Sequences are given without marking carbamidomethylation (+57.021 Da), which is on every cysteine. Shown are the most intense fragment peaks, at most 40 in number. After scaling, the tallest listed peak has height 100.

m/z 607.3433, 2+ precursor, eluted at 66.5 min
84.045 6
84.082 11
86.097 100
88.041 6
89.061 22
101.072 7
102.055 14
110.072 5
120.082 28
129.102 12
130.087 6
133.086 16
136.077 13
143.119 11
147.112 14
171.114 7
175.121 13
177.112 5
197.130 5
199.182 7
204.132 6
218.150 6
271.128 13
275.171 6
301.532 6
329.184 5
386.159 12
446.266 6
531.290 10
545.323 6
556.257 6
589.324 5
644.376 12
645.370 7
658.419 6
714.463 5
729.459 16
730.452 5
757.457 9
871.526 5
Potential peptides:
* [Formyl]-LEDVALVVEAK [0.85]
Precursor error: +9.8 ppm
Explained intensity: 57%
Observed mass: 1212.672 Da
Order not fixed by the main ion series: L1-E2, V8-E9
Fragment matches:
84.045 6 imm(E-H2O)
84.082 11 imm(K-NH3)
86.097 100 imm(L/I)
88.041 6 imm(D)
89.061 22 ?
101.072 7 ?
102.055 14 imm(E)
110.072 5 ?
120.082 28 ?
129.102 12 y1-H2O
130.087 6 y1-NH3
133.086 16 ?
136.077 13 ?
143.119 11 internal VA-CO
147.112 14 y1
171.114 7 internal VA
175.121 13 ?
177.112 5 ?
197.130 5 ?
199.182 7 ?
204.132 6 ?
218.150 6 y2
271.128 13 b2
275.171 6 ?
301.532 6 ?
329.184 5 y3-H2O
386.159 12 b3
446.266 6 y4
531.290 10 ?
545.323 6 y5
556.257 6 b5
589.324 5 ?
644.376 12 ?
645.370 7 ?
658.419 6 y6
714.463 5 ?
729.459 16 y7
730.452 5 ?
757.457 9 ?
871.526 5 ?

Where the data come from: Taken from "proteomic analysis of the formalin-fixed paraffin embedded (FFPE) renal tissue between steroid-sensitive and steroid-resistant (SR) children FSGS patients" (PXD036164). In terms of species, the sample is from Homo sapiens. The sample: material: kidney biopsy, formalin-fixed paraffin-embedded; clinical group: focal segmental glomerulosclerosis (children). Enzyme used for proteolysis: trypsin. Tandem mass spectra were obtained on Q Exactive HF by means of HCD fragmentation.